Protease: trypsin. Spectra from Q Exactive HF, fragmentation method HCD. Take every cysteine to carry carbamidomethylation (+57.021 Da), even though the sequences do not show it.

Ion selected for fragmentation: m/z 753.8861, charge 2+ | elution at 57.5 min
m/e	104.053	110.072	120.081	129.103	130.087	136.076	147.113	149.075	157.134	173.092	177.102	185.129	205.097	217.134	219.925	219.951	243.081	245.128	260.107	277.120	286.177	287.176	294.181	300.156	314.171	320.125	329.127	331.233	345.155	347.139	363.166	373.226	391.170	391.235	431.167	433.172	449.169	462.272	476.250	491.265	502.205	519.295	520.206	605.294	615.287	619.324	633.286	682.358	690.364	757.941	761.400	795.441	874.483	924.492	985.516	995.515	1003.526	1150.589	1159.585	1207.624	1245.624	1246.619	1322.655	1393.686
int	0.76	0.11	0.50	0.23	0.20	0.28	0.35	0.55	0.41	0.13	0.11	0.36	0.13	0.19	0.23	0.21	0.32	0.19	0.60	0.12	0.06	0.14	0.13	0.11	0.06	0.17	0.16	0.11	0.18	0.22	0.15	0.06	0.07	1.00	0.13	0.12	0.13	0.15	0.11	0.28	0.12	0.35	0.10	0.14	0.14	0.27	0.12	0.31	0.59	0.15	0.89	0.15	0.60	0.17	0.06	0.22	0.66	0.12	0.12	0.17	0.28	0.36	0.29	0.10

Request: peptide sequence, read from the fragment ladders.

In neutral form, the 2+ precursor at m/z 753.8861 has a mass of 1505.758 Da.

From a start of water plus a proton (19.018), the y ions read from the C-terminal end:
y1 147.113: +128.095 = K
y3 331.233: +184.120 = a gap that fits A + L/I (order open)
y4 491.265: +160.032 = C(+57.02)
y5 619.324: +128.059 = Q
y6 690.364: +71.040 = A
y7 761.400: +71.036 = A
y8 874.483: +113.083 = L/I
y9 1003.526: +129.043 = E
y10 1150.589: +147.063 = F
y11 1207.624: +57.035 = G
y12 1322.655: +115.031 = D
y13 1393.686: +71.031 = A
Delta (MH+ - last y): 113.08 = L/I

Stepping through the b ions from the N-terminus, beginning from a proton (1.007):
b2 185.129: +184.122 = a gap that fits A + L/I (order open)
b3 300.156: +115.027 = D
b? 633.286: +333.130 = a gap that fits F + W, or M(+15.99) + W (order open)

That gives LADGFELAAQC[184.120 Da]K; these steps do not settle the rest. Mass does not tell L from I, so L stands for either.

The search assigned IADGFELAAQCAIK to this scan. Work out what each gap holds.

Gap 184.120 -> AI (184.121)
Calculated mass 1505.755 Da; observed 1505.758 Da.

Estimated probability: 99%
Annotated peaks:
m/z 120.081: Imm-F
m/z 129.103: y1-H2O
m/z 130.087: y1-NH3
m/z 147.113: y1
m/z 157.134: a2
m/z 185.129: b2
m/z 300.156: b3
m/z 314.171: internal ELA
m/z 320.125: internal DGF
m/z 331.233: y3
m/z 449.169: internal DGFE
m/z 491.265: y4
m/z 605.294: a6
m/z 619.324: y5
m/z 633.286: b6
m/z 690.364: y6
m/z 761.400: y7
m/z 874.483: y8
m/z 985.516: y9-H2O
m/z 1003.526: y9
m/z 1150.589: y10
m/z 1207.624: y11
m/z 1322.655: y12
m/z 1393.686: y13